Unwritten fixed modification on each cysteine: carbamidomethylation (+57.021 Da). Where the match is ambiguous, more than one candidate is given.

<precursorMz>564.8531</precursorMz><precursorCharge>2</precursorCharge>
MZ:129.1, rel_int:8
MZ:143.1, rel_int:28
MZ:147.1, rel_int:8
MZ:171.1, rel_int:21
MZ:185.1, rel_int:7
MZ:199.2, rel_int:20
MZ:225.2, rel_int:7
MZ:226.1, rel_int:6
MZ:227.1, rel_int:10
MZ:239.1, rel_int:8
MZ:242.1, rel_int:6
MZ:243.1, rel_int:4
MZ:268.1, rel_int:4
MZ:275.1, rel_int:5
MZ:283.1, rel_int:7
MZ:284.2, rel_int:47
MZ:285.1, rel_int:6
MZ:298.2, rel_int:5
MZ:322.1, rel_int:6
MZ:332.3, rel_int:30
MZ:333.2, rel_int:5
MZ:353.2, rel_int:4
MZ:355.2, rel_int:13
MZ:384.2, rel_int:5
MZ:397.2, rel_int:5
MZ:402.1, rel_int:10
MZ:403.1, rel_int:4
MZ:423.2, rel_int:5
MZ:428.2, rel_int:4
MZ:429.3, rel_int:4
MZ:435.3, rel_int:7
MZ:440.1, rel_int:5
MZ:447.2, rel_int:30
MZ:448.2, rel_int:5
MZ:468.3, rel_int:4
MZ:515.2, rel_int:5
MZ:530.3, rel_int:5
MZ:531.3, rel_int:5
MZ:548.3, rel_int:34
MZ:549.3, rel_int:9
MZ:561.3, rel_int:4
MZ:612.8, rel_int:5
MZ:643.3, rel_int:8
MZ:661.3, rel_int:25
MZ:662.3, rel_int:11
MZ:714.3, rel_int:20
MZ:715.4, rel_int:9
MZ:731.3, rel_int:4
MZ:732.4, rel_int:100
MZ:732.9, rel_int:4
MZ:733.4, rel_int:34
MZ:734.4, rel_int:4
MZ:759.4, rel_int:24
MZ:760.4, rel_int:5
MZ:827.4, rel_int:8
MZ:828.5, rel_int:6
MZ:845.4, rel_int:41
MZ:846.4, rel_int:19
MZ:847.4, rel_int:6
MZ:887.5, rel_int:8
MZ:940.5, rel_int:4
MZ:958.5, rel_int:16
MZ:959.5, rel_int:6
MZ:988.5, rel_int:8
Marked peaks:
| m/z | ion |
|---|---|
| 732.4 | y(7) |
| 284.2 | b(3) |
| 845.4 | y(8) |
| 548.3 | y(5) |
| 447.2 | y(4) |
| 332.3 | y(3) |
| 143.1 | a(2) |
| 661.3 | y(6) |
| 171.1 | b(2) |
| 714.3 | y(7)-18 |
| 846.4 | y(8)+i |
| 958.5 | y(9) |
| 662.3 | y(6)+i |
| 549.3 | y(5)+i |
| 715.4 | y(7)-18+i |
| 129.1 | y(1)-18 |
| 147.1 | y(1) |
| 827.4 | y(8)-18 |
| 643.3 | y(6)-18 |
| 959.5 | y(9)+i |
| 530.3 | y(5)-18 |
| 397.2 | b(4) |
| 423.2 | y(8)(2+) |
| 448.2 | y(4)+i |
| 275.1 | y(2) |
| 940.5 | y(9)-18 |
| 468.3 | b(5) |
Peptide: GILIALTDGKK, 99%
PTMs: none
Elemental formula: C51H93N13O15
Theoretical neutral mass: 1127.6914 Da
Mass error: +0.2 ppm
Explained intensity: 65%
Bonds covered: 9 of 10
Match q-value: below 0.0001
Source protein: Nitrogenase molybdenum-iron protein beta chain (nifK, O84930)
Protein positions: 202-212
Organism: Trichodesmium erythraeum
Neutral mass: 1127.692 Da

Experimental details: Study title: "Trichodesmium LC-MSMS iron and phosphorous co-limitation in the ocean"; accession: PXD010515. Sample source (organism): Trichodesmium erythraeum IMS101. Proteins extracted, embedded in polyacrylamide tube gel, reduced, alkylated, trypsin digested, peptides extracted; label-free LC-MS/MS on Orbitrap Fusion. Proteins were subjected to digestion with trypsin. Note that the instrument was Orbitrap Fusion. Low-resolution MS/MS; allow 0.5 m/z on fragment masses.